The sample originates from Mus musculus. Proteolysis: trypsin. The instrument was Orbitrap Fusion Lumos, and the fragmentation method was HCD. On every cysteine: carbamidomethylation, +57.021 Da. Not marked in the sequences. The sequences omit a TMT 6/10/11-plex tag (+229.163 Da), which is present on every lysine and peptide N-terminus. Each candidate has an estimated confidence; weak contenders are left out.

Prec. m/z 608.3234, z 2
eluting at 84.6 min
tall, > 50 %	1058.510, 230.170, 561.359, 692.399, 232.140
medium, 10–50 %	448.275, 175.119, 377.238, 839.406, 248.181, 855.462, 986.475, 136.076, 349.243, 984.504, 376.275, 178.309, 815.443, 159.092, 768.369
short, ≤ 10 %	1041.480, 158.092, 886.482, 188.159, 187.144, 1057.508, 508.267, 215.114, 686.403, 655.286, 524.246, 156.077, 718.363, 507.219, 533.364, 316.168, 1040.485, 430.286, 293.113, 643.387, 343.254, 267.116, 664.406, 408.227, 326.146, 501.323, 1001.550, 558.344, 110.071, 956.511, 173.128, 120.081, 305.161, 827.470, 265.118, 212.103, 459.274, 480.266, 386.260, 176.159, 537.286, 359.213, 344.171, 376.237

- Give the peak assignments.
  - y1, 175.119
- y2, 232.140
- y4, 524.246
- y5, 655.286
- y6, 768.369
- y7, 839.406
- b1, 377.238
- b2, 448.275
- b3, 561.359
- b4, 692.399
- b5, 855.462
- b6, 984.504
- y1-NH3, 158.092
- y2-NH3, 215.114
- y4-NH3, 507.219
- a1, 349.243
- a3, 533.364
- a4, 664.406
- a5, 827.470
- a6, 956.511
- YE-CO internal, 265.118
- YE internal, 293.113
- ALM internal, 316.168
- imm(F), 120.081
- imm(Y), 136.076
- tag ion, 230.170

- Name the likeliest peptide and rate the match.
  FALMYEGR
Confidence: very strong

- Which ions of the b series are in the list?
  b1, b2, b3, b4, b5 and b6.

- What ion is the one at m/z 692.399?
  The peak at m/z 692.399 comes from b4, that is, the first 4 residues (FALM), charge 1+.

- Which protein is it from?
  Bifunctional 3'-phosphoadenosine 5'-phosphosulfate synthase 2 (Papss2, O88428), residues 322 to 329 (not unique: other genes encoding it, 1).